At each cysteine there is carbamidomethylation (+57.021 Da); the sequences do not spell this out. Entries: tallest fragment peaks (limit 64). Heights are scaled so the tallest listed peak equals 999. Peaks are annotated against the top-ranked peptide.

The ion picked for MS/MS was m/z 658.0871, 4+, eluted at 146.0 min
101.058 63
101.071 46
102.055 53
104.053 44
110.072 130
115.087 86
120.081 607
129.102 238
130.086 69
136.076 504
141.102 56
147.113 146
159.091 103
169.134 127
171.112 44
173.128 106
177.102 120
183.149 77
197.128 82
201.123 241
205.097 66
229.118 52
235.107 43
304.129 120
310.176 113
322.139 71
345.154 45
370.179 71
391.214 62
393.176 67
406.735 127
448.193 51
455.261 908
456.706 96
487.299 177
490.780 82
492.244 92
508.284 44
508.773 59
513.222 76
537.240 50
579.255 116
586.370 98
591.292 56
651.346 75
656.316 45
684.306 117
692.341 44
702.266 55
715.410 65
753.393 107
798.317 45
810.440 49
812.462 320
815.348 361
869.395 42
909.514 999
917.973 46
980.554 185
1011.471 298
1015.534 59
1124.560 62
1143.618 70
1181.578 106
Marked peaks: imm(E) (102.055), imm(M) (104.053), imm(H) (110.072), imm(F) (120.081), y1-H2O (129.102), y1-NH3 (130.086), imm(Y) (136.076), y1 (147.113), internal PV-CO (169.134), internal LG (171.112), internal GF-CO (177.102), internal PV (197.128), internal EV-CO (201.123), internal GF (205.097), internal EV (229.118), internal YA (235.107), internal GTY-H2O (304.129), internal GTY (322.139), internal GTYA (393.176), y7++ (406.735), b8-NH3++ (448.193), y8++ (455.261), b8++ (456.706), y4 (487.299), y9++ (490.780), b5 (537.240), y5 (586.370), b11++ (591.292), y12++ (651.346), b12-NH3++ (656.316), b6 (684.306), y6 (715.410), y14++ (753.393), b7-NH3 (798.317), y7 (812.462), b7 (815.348), y8 (909.514), y9 (980.554), b9 (1011.471), b10 (1124.560), y10 (1143.618), b11 (1181.578)
Sequences that fit:
1. LNDGHFMPVLGFGTYAPPEVPRSK, 0.98
Modified residues: none
Elemental formula: C121H181N31O33S
Calculated monoisotopic mass: 2628.3159 Da
Share of listed intensity explained: 83%
Backbone bonds with an ion: 16 of 23
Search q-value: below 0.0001
Protein: Aldo-keto reductase family 1 member C3 (AKR1C3, P42330)
Residues whose order the peaks leave open: L1-H5, G13-T14, P21-S23

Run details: The sample was taken from Homo sapiens. Recorded for this sample: material: brain; extract: sarkosyl-insoluble fraction; clinical group: Parkinson's disease; method: label-free LC-MS/MS, Q Exactive Plus. enzyme=trypsin. Fragment ions were generated by HCD.